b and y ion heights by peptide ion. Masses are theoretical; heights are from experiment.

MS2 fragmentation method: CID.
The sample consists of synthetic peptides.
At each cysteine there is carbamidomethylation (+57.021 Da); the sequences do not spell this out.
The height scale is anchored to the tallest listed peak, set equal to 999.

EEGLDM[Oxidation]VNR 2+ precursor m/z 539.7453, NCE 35
650.293 [999] (y5),
410.703 [625] (y7^2+),
289.162 [457] (y2),
388.230 [319] (y3),
820.398 [256] (y7),
175.119 [109] (y1),
535.266 [67] (y4),
259.092 [65] (b2),
382.192 [47] (y6^2+),
790.329 [33] (b7),
429.198 [31] (b4),
325.650 [22] (y5^2+),
763.377 [22] (y6),
475.224 [18] (y8^2+),
316.114 [17] (b3),
904.372 [16] (b8),
691.260 [12] (b6),
949.441 [2] (y8),
268.136 [1] (y4^2+)

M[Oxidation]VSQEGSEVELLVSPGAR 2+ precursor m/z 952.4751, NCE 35
487.262 [999] (y5),
1417.688 [550] (b13),
400.230 [301] (y4),
586.331 [291] (y6),
699.415 [274] (y7),
1318.620 [176] (b12),
1504.720 [152] (b14),
941.541 [140] (y9),
1205.535 [133] (b11),
1313.706 [120] (y13),
812.499 [105] (y8),
1040.610 [86] (y10),
1169.652 [77] (y11),
1092.451 [62] (b10),
829.423 [56] (y16^2+),
864.340 [48] (b8),
1442.749 [48] (y14),
657.357 [39] (y13^2+),
1658.794 [36] (b16),
591.244 [35] (b5),
1256.684 [32] (y12),
1657.839 [26] (y16),
1729.831 [26] (b17),
735.298 [24] (b7),
963.409 [24] (b9),
648.266 [16] (b6),
1570.807 [13] (y15),
462.202 [12] (b4),
334.143 [10] (b3),
878.957 [8] (y17^2+),
303.178 [5] (y3),
471.274 [2] (y9^2+),
721.878 [1] (y14^2+),
1756.908 [1] (y17)

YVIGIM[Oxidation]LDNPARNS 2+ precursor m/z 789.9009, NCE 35
737.380 [999] (b13^2+),
680.358 [926] (b12^2+),
658.327 [869] (y6),
658.835 [869] (y12^2+),
544.284 [568] (y5),
1203.579 [563] (y11),
1203.608 [563] (b11),
1033.473 [525] (y9),
773.354 [511] (y7),
1359.709 [406] (b12),
1035.518 [378] (b9),
921.475 [270] (b8),
886.438 [197] (y8),
693.364 [197] (b6),
376.194 [182] (y3),
376.223 [182] (b3),
546.329 [160] (b5),
573.782 [141] (y10^2+),
1316.663 [114] (y12),
433.245 [101] (b4),
263.139 [101] (b2),
806.448 [100] (b7),
1146.557 [90] (y10),
602.293 [66] (y11^2+),
447.231 [58] (y4),
708.369 [53] (y13^2+),
1132.571 [27] (b10),
517.240 [24] (y9^2+),
387.180 [15] (y7^2+)

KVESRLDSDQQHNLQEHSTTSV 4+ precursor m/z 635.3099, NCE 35
626.799 [999] (y11^2+),
804.046 [809] (y21^3+),
579.791 [388] (b10^2+),
771.023 [329] (y20^3+),
593.631 [286] (b15^3+),
570.927 [257] (y15^3+),
513.250 [214] (b13^3+),
807.718 [189] (b21^3+),
550.945 [182] (b14^3+),
778.707 [164] (b20^3+),
515.762 [160] (b9^2+),
682.331 [152] (b17^3+),
745.025 [142] (b19^3+),
711.342 [137] (b18^3+),
728.009 [137] (y19^3+),
475.236 [104] (b12^3+),
712.350 [94] (b12^2+),
855.888 [92] (y15^2+),
954.464 [80] (b16^2+),
414.732 [76] (b7^2+),
888.406 [70] (y8),
643.820 [68] (b11^2+),
769.371 [61] (b13^2+),
600.346 [57] (b5),
609.270 [55] (y16^3+),
754.858 [55] (y13^2+),
1001.490 [51] (y9),
205.118 [41] (y2),
760.347 [40] (y7),
558.270 [33] (y10^2+),
1115.533 [30] (y10),
828.457 [27] (b7),
305.835 [26] (b8^3+),
306.166 [26] (y3),
458.248 [26] (b8^2+),
494.246 [25] (y5),
825.913 [24] (b14^2+),
1030.516 [20] (b9),
357.213 [20] (b3),
357.219 [20] (b6^2+),
503.574 [20] (y13^3+),
501.249 [19] (y9^2+),
407.214 [15] (y4),
913.401 [14] (y16^2+),
429.549 [13] (b11^3+),
812.372 [11] (y14^2+),
228.171 [9] (b2),
1252.592 [8] (y11),
418.202 [8] (y11^3+),
1066.509 [7] (b18^2+),
698.998 [7] (y18^3+),
386.863 [5] (b10^3+),
1158.575 [4] (b10),
631.305 [4] (y6),
915.489 [4] (b8),
200.787 [3] (b5^3+),
316.156 [3] (y6^2+),
344.177 [2] (b9^3+),
1286.634 [2] (b11),
444.245 [2] (b4),
1091.510 [1] (y19^2+),
179.110 [1] (b3^2+),
1156.031 [1] (y20^2+),
238.482 [1] (b6^3+),
636.645 [1] (b16^3+)

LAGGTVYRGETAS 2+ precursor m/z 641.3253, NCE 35
783.363 [999] (y7),
588.804 [604] (b12^2+),
882.432 [555] (y8),
1004.516 [529] (b10),
1097.522 [427] (y11),
553.285 [353] (b11^2+),
549.265 [310] (y11^2+),
818.452 [235] (b8),
620.300 [223] (y6),
1105.564 [196] (b11),
499.287 [180] (b6),
983.479 [136] (y9),
584.783 [129] (y12^2+),
278.135 [84] (y3),
502.762 [81] (b10^2+),
1040.501 [81] (y10),
464.199 [71] (y5),
400.219 [67] (b5),
875.473 [44] (b9),
1168.559 [44] (y12),
662.351 [31] (b7),
299.171 [30] (b4),
242.150 [27] (b3),
185.128 [25] (b2),
492.243 [24] (y9^2+),
1176.601 [17] (b12),
438.240 [15] (b9^2+),
407.177 [14] (y4),
441.719 [14] (y8^2+),
520.754 [11] (y10^2+),
409.730 [2] (b8^2+),
392.185 [2] (y7^2+)